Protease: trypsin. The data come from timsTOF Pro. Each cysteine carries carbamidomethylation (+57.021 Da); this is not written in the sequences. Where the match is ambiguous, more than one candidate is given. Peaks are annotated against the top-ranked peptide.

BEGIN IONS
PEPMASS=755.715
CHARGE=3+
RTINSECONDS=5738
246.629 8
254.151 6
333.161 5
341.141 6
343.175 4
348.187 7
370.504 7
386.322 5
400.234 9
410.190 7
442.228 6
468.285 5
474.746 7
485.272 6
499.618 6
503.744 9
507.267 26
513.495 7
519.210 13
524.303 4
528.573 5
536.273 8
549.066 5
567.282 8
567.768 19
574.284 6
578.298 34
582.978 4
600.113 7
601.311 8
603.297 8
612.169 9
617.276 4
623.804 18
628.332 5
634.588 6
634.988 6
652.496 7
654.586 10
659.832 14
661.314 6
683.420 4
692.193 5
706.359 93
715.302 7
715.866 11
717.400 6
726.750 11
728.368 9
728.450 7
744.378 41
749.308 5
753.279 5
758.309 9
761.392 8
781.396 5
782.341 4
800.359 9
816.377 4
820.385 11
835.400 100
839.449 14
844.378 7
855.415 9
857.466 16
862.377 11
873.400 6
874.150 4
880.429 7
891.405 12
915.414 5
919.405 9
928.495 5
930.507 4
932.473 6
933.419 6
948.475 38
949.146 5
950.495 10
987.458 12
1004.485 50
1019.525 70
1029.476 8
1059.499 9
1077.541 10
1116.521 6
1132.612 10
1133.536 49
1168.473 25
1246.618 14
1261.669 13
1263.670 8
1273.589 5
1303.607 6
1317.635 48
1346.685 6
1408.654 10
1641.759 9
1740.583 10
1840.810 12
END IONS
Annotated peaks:
507.267	y4
578.298	y5
706.359	y6
835.400	y7
948.475	y8
474.746	y8^2+
1019.525	y9
1132.612	y10
1261.669	y11
761.392	y13^2+
744.378	b7
857.466	b8
1004.485	b9
1133.536	b10
1246.618	b11
1317.635	b12
343.175	y3-17
254.151	b3-18
468.285	b5-18
839.449	b8-18
442.228	int. ALEQ
519.210	int. EEIM(ox)
Possible identities:
1. ITGITEEIM(ox)EIALEQAFNAR	very strong, 99%
Theoretical neutral mass: 2264.1358 Da
Explained intensity: 52%
Bonds covered: 10 of 19
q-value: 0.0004
Observed mass: 2264.123 Da
Residues whose order the peaks leave open: I1-E7, F17-R20